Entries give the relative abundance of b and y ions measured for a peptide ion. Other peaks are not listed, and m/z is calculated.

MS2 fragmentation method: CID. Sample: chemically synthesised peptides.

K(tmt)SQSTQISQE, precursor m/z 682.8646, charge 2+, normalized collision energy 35
[276.119]=51 <y2>
[363.151]=169 <y3>
[381.221]=17 <b5++>
[445.297]=119 <b2>
[476.235]=68 <y4>
[501.793]=305 <b7++>
[545.309]=152 <b8++>
[573.356]=220 <b3>
[604.294]=999 <y5>
[609.338]=813 <b9++>
[660.388]=525 <b4>
[761.435]=152 <b5>
[792.373]=68 <y7>
[889.494]=220 <b6>
[920.432]=68 <y8>
[1002.578]=728 <b7>
[1007.464]=51 <y9>
[1089.610]=220 <b8>

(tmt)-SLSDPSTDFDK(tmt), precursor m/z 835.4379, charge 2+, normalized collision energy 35
[317.202]=20 <b1>
[376.276]=230 <y1>
[430.286]=40 <b2>
[491.303]=10 <y2>
[517.318]=60 <b3>
[620.798]=10 <y9++>
[632.345]=999 <b4>
[638.371]=220 <y3>
[677.340]=10 <y10++>
[729.398]=20 <b5>
[753.398]=20 <y4>
[816.430]=20 <b6>
[854.446]=20 <y5>
[917.478]=30 <b7>
[941.478]=20 <y6>
[1032.505]=140 <b8>
[1038.531]=879 <y7>
[1153.557]=30 <y8>
[1179.573]=20 <b9>
[1240.589]=40 <y9>
[1294.600]=150 <b10>
[1353.674]=20 <y10>

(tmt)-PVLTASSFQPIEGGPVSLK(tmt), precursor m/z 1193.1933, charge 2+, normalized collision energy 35
[376.276]=80 <y1>
[426.291]=100 <b2>
[489.360]=60 <y2>
[539.375]=160 <b3>
[576.392]=180 <y3>
[640.423]=130 <b4>
[675.460]=10 <y4>
[711.460]=180 <b5>
[772.513]=130 <y5>
[798.492]=180 <b6>
[829.534]=120 <y6>
[885.524]=160 <b7>
[886.556]=450 <y7>
[1015.599]=310 <y8>
[1032.593]=120 <b8>
[1128.683]=100 <y9>
[1160.651]=999 <b9>
[1225.735]=849 <y10>
[1257.704]=20 <b10>
[1353.794]=120 <y11>
[1370.788]=110 <b11>
[1499.831]=200 <b12>
[1500.862]=200 <y12>
[1556.852]=50 <b13>
[1587.894]=110 <y13>
[1613.874]=70 <b14>
[1674.926]=150 <y14>
[1745.964]=90 <y15>
[1809.995]=70 <b16>
[1847.011]=80 <y16>
[1897.027]=30 <b17>
[1960.095]=40 <y17>

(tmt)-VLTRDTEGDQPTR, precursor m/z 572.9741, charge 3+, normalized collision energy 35
[175.119]=10 <y1>
[329.239]=20 <b1>
[350.239]=20 <b4++>
[373.219]=30 <y3>
[407.753]=80 <b5++>
[442.323]=20 <b2>
[501.278]=300 <y4>
[522.798]=70 <b7++>
[543.370]=20 <b3>
[551.309]=20 <b8++>
[608.822]=999 <b9++>
[673.326]=170 <y6>
[694.842]=10 <y12++>
[771.902]=40 <b12++>
[802.369]=10 <y7>
[903.417]=20 <y8>

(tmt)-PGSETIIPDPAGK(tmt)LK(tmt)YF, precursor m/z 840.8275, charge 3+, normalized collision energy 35
[600.319]=10 <b4>
[607.389]=20 <y6++>
[686.407]=10 <y3>
[691.434]=999 <y8++>
[701.367]=30 <b5>
[797.474]=60 <y10++>
[799.492]=20 <y4>
[814.451]=50 <b6>
[918.038]=10 <b14++>
[927.535]=80 <b7>
[961.082]=10 <y13++>
[1139.615]=290 <b9>
[1381.861]=10 <y8>
[1593.940]=10 <y10>

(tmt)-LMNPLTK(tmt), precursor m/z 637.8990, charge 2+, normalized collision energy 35
[343.254]=410 <b1>
[344.234]=50 <y4++>
[376.276]=220 <y1>
[474.295]=350 <b2>
[477.323]=230 <y2>
[588.338]=829 <b3>
[590.407]=70 <y3>
[685.390]=30 <b4>
[687.460]=999 <y4>
[798.474]=120 <b5>
[801.503]=420 <y5>
[899.522]=120 <b6>
[932.544]=450 <y6>